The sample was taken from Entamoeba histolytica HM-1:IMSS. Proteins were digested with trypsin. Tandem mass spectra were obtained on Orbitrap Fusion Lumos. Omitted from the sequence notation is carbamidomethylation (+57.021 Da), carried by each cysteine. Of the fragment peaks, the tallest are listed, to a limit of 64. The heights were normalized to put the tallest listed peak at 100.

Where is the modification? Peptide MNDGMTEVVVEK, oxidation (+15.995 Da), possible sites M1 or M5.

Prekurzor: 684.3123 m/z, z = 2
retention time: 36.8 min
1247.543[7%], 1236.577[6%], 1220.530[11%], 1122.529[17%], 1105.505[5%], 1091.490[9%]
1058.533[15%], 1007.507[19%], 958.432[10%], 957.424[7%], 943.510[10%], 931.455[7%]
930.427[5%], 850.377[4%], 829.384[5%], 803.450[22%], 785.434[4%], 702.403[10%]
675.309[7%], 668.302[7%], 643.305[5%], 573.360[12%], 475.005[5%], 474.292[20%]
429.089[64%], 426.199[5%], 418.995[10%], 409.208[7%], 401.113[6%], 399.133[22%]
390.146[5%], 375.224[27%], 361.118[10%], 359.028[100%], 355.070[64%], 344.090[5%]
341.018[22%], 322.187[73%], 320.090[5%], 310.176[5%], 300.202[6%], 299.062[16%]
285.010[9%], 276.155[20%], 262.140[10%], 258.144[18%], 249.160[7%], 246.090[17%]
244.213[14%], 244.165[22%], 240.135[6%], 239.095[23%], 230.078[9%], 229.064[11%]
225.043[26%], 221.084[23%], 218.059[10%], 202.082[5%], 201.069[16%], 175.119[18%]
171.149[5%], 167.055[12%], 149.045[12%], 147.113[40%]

The modification sits at M5, so the peptide is MNDGM[+15.9949]TEVVVEK. The assignment to M5 agrees with b2 at 246.090, y9 at 1007.507 and y10 at 1122.529, while the assignment to M1 does not.

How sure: confident, 99%
Peak identities:
| m/z | ion |
|---|---|
| 147.113 | y1 |
| 229.064 | b2-NH3 |
| 246.090 | b2 |
| 258.144 | y2-H2O |
| 276.155 | y2 |
| 320.090 | internal DGM[+15.9949] |
| 344.090 | b3-NH3 |
| 361.118 | b3 |
| 375.224 | y3 |
| 401.113 | b4-NH3 |
| 474.292 | y4 |
| 573.360 | y5 |
| 675.309 | parent-H2O²⁺ |
| 702.403 | y6 |
| 785.434 | y7-H2O |
| 803.450 | y7 |
| 943.510 | y9-CH4SO |
| 1007.507 | y9 |
| 1058.533 | y10-CH4SO |
| 1105.505 | y10-NH3 |
| 1122.529 | y10 |
| 1236.577 | y11 |